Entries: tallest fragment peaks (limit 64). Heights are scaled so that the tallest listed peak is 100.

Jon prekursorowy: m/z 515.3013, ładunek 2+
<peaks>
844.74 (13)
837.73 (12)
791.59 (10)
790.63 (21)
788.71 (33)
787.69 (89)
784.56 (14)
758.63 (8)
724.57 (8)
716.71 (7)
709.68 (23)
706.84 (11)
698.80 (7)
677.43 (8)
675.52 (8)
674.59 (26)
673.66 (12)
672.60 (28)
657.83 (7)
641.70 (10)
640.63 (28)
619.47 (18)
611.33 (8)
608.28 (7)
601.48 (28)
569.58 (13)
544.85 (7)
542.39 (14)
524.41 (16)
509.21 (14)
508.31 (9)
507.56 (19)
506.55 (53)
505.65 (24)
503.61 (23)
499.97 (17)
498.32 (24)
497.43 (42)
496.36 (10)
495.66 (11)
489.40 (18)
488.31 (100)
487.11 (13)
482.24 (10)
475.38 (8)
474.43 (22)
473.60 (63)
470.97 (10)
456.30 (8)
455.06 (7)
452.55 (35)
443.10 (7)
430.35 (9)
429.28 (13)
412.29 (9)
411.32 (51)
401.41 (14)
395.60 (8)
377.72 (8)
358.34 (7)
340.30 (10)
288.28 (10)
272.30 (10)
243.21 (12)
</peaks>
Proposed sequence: EDIALSLLR
Assignment confidence: 98%
Mods: none; Precursor error: +1.4 ppm; Bond coverage: 5 of 8; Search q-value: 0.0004
Fragment assignments:
y4: 488.31
prec-H2O^2+: 506.55
b4-H2O: 411.32
y6: 672.60
y5: 601.48
y4 isotope: 489.40
b5-H2O: 524.41
y3: 401.41
b5: 542.39
b4: 429.28
y6 isotope: 673.66
y2: 288.28
b3-H2O: 340.30
b4-H2O isotope: 412.29
b7-H2O: 724.57
b6-H2O: 611.33
b3: 358.34

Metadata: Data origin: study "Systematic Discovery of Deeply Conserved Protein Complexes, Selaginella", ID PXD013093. The sample analysed here came from Selaginella moellendorffii. Sample conditions: run type: fraction series; material: green tissue; extract: native protein extract, size exclusion chromatography; fraction: SEC fraction 06. For digestion, trypsin was used. The mass spectrometer was Orbitrap Fusion Lumos. Fragment masses are of low resolution, good to about 0.5 m/z.